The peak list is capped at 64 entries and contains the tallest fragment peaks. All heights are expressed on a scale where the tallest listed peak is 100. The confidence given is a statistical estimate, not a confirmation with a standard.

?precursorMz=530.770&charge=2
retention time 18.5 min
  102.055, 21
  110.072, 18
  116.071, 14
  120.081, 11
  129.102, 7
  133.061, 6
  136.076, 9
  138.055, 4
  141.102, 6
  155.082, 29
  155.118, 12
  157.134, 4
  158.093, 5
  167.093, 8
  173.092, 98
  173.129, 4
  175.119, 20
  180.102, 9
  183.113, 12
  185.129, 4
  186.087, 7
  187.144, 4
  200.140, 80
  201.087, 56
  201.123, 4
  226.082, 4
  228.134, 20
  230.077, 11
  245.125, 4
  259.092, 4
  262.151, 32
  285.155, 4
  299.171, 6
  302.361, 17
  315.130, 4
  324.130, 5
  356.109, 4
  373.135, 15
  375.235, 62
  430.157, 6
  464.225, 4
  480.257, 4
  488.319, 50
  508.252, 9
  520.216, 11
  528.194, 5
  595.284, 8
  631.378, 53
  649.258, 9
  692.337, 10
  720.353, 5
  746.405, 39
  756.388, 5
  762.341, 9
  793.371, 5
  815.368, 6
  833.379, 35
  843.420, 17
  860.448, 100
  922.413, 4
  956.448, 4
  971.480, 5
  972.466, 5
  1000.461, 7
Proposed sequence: AENDE(+14.02)ILSR [very likely, 90%]
Bond coverage: 7 of 8
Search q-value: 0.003
Observed mass: 1059.525 Da
Order taken from the database: A1-E2
Peak assignments: 102.055 imm E | 158.093 y1-NH3+ | 173.092 a2+ | 173.129 int LS-CO | 175.119 y1+ | 183.113 int LS-H2O | 201.087 b2+ | 201.123 int LS | 230.077 int ND | 245.125 y2-NH3+ | 259.092 int DE(+14.02) | 262.151 y2+ | 315.130 b3+ | 373.135 int NDE(+14.02) | 375.235 y3+ | 430.157 b4+ | 488.319 y4+ | 631.378 y5+ | 746.405 y6+ | 843.420 y7-NH3+ | 860.448 y7+ | 971.480 y8-H2O+ | 972.466 y8-NH3+

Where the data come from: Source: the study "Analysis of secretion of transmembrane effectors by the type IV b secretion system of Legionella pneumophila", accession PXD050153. Organism(s): Legionella pneumophila. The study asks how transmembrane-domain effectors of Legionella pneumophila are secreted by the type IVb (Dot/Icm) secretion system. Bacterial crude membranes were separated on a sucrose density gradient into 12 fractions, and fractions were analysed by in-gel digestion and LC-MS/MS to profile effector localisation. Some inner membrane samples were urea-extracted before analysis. Digestion was done with trypsin. Acquisition: HCD on Q Exactive.